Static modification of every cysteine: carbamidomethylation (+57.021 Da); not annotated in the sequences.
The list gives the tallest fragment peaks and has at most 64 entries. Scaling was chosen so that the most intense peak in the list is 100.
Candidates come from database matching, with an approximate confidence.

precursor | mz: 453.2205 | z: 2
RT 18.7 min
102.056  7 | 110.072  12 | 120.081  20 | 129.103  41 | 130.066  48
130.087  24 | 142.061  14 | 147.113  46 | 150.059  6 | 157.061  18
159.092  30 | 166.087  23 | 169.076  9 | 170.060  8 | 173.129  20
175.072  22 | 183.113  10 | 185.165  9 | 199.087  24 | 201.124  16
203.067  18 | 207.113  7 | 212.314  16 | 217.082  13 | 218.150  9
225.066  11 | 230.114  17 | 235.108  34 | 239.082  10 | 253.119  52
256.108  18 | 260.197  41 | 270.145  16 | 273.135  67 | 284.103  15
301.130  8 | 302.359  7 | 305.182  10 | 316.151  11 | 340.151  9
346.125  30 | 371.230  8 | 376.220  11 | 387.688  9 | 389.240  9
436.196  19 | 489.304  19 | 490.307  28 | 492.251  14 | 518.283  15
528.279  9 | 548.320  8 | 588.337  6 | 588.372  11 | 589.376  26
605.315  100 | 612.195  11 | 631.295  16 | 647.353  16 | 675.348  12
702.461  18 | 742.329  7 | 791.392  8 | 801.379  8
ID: NWSEEIK
Conf.: 0.90
Mods: none
Formula: C40H60N10O14
Monoisotopic mass: 904.4290 Da
Mass error: -2.9 ppm
Intensity explained: 38%
Cleavages seen: 6 of 6
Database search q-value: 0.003
Organism: Legionella pneumophila
Fragment ions:
- 605.315: y5
- 273.135: a2
- 147.113: y1
- 129.103: y1-18
- 260.197: y2
- 346.125: SEE internal
- 159.092: imm(W)
- 130.087: y1-17
- 518.283: y4
- 284.103: b2-17
- 387.688: y6-17^2+
- 389.240: y3
- 301.130: b2
- 371.230: y3-18
- 791.392: y6
- 102.056: imm(E)

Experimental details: Organism(s): Legionella pneumophila. Proteolysis was carried out with trypsin. Fragmentation was carried out by HCD, with Q Exactive as the instrument.